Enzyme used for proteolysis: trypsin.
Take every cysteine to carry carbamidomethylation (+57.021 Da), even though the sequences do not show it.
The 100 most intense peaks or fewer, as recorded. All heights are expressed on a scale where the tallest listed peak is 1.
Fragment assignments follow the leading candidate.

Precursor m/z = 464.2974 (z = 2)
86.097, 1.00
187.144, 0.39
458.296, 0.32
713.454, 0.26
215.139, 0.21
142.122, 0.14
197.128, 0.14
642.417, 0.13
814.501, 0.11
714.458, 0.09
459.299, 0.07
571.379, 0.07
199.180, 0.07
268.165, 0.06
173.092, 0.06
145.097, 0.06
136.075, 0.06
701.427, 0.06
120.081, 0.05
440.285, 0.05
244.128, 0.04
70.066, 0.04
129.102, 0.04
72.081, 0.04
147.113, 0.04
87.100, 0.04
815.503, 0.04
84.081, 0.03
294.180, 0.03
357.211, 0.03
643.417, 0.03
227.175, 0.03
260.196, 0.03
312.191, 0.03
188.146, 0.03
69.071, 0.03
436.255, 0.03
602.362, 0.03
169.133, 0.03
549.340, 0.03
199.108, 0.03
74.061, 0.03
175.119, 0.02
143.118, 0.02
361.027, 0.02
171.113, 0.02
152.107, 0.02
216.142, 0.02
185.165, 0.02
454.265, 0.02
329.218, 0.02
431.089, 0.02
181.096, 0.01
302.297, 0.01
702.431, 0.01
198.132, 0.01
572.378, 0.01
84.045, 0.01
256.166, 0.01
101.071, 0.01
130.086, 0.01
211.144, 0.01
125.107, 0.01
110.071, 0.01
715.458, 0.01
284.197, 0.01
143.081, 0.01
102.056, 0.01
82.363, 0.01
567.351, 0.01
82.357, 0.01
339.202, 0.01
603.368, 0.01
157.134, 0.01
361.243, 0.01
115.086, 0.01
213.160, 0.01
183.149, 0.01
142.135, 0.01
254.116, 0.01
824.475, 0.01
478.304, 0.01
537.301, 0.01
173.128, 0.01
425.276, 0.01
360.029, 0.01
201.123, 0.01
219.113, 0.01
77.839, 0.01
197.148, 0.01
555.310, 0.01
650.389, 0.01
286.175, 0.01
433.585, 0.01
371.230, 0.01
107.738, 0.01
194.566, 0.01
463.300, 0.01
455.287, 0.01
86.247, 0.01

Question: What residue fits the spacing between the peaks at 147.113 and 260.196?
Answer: The distance between the peaks is 113.083, which fits the residue mass of leucine or isoleucine (L/I), 113.084.

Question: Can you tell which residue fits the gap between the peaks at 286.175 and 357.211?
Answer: The residue mass of alanine (A) is 71.037, which matches the gap of 71.036.

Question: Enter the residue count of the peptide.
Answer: Peptide length = 9 residues.

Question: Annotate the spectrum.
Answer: {"147.113": "y1 +K", "260.196": "y2 +I", "361.243": "y3 +T", "458.296": "y4 +P", "571.379": "y5 +L", "642.417": "y6 +A", "713.454": "y7 +A", "814.501": "y8 +T", "215.139": "b2 +IT", "286.175": "b3 +A", "357.211": "b4 +A", "567.351": "b6 +LP", "129.102": "y1-H2O", "130.086": "y1-NH3", "440.285": "y4-H2O", "197.128": "b2-H2O", "268.165": "b3-H2O", "339.202": "b4-H2O", "549.340": "b6-H2O", "650.389": "b7-H2O", "187.144": "a2", "329.218": "a4", "455.287": "parent-H2O^2", "115.086": "int. AA-CO", "143.081": "int. AA", "145.097": "int. TA-CO", "171.113": "int. PT-CO", "173.092": "int. TA", "181.096": "int. PT-H2O", "183.149": "int. LP-CO", "199.108": "int. PT", "211.144": "int. LP", "244.128": "int. TAA", "256.166": "int. AAL", "294.180": "int. LPT-H2O", "312.191": "int. LPT", "425.276": "int. LPTI", "70.066": "Imm-P", "74.061": "Imm-T", "84.081": "Imm-K-NH3", "86.097": "Imm-L/I", "87.100": "Imm-L/I iso1", "188.146": "a2 iso1", "198.132": "b2-H2O iso1", "216.142": "b2 iso1", "459.299": "y4 iso1", "572.378": "y5 iso1", "643.417": "y6 iso1", "714.458": "y7 iso1", "715.458": "y7 iso2", "815.503": "y8 iso1"}

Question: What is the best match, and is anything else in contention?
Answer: ITAALPTIK (very strong, 99%)

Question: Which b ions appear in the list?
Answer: b2, b3, b4 and b6.

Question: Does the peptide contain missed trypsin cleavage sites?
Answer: None.